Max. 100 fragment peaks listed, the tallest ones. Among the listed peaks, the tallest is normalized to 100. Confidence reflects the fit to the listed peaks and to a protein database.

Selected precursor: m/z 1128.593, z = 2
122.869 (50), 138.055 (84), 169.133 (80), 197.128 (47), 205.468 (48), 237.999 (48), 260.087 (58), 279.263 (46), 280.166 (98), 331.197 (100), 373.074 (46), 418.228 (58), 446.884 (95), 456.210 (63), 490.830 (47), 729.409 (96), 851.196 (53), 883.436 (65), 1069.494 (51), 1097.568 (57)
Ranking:
  [Carbamidomethyl]-SDPVTLNVLYGPDVPTISPSK (confidence 40%)
Precursor neutral mass: 2255.171 Da
Fragment annotation: b2 260.087, y3 331.197, y4 418.228, b4 456.210, y7 729.409, b8 883.436, y11 1097.568

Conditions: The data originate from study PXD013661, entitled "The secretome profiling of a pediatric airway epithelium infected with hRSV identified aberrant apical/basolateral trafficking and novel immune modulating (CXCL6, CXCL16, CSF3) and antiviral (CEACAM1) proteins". The biological material was derived from Homo sapiens. Conditions of this sample: material: well-differentiated pediatric bronchial epithelial cell culture secretome; time: 96 hours post-infection. The proteins were cleaved with trypsin. Peptides were fragmented with HCD and the spectra were recorded on Q Exactive.